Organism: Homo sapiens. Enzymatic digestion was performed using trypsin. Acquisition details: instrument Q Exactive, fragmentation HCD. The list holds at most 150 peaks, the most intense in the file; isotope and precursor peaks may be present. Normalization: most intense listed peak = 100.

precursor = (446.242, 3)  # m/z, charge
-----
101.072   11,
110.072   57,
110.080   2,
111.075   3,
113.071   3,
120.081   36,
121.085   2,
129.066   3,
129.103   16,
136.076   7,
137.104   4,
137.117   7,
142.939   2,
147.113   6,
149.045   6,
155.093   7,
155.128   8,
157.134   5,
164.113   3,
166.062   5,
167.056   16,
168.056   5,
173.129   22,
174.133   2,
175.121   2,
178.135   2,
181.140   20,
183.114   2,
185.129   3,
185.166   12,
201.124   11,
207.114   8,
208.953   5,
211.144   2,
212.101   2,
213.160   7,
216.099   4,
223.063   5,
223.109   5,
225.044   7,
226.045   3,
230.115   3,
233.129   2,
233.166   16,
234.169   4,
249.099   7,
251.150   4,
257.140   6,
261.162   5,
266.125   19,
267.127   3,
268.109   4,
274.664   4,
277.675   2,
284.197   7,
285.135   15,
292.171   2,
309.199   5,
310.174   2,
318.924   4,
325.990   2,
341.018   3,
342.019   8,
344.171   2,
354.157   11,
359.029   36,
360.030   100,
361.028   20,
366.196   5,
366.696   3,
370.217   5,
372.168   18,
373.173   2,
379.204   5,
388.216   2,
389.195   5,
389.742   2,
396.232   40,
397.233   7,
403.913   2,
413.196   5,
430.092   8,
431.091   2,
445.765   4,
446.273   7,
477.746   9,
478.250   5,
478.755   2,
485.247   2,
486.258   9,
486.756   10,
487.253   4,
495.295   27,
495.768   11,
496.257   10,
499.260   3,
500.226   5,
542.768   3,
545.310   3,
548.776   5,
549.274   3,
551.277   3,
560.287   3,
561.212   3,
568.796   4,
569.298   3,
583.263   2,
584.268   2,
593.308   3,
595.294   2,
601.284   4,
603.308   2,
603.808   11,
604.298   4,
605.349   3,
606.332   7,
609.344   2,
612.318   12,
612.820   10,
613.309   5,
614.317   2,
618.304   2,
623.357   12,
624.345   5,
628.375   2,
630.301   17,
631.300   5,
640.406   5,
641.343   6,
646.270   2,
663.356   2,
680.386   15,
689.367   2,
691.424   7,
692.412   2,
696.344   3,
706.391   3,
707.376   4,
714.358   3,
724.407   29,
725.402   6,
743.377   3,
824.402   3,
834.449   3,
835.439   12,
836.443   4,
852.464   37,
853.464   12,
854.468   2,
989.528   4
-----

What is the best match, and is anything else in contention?
LSFHQTQVSQR[Label:13C(6)] [firm, 99%]

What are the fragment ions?
imm Q 101.072; imm H 110.072; imm H isotope 111.075; imm F 120.081; imm F isotope 121.085; y1-NH3 164.113; a2 173.129; a2 isotope 174.133; y1 181.140; b2-H2O 183.114; b2 201.124; int. QT-H2O 212.101; int. SQ 216.099; int. QT 230.115; int. FH-CO 257.140; int. HQ 266.125; int. HQ isotope 267.127; int. FH 285.135; y2-NH3 292.171; y2 309.199; int. SFH-H2O 354.157; int. SFH 372.168; int. SFH isotope 373.173; y3-NH3 379.204; y3 396.232; y3 isotope 397.233; b7-NH3^2+ 413.196; b4 485.247; y8-H2O^2+ 486.258; y8-NH3^2+ 486.756; y8-NH3^2+ isotope 487.253; y4 495.295; int. SFHQ 500.226; y9-NH3^2+ 560.287; y9^2+ 568.796; y9^2+ isotope 569.298; b5-H2O 595.294; y10-H2O^2+ 603.308; y10-NH3^2+ 603.808; y5-H2O 605.349; y5-NH3 606.332; y10^2+ 612.318; y10^2+ isotope 612.820; b5 613.309; b5 isotope 614.317; y5 623.357; b6-H2O 696.344; y6-H2O 706.391; y6-NH3 707.376; b6 714.358; y6 724.407; b7-H2O 824.402; y7-H2O 834.449; y7-NH3 835.439; y7-NH3 isotope 836.443; y7 852.464; y7 isotope 853.464; y7 2nd isotope 854.468; y8 989.528

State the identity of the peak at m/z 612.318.
m/z 612.318 corresponds to y10^2+, i.e. the last 10 residues (SFHQTQVSQR), charge 2+.

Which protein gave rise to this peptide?
FAST kinase domain-containing protein 4 (TBRG4, Q969Z0), residues 305 to 315.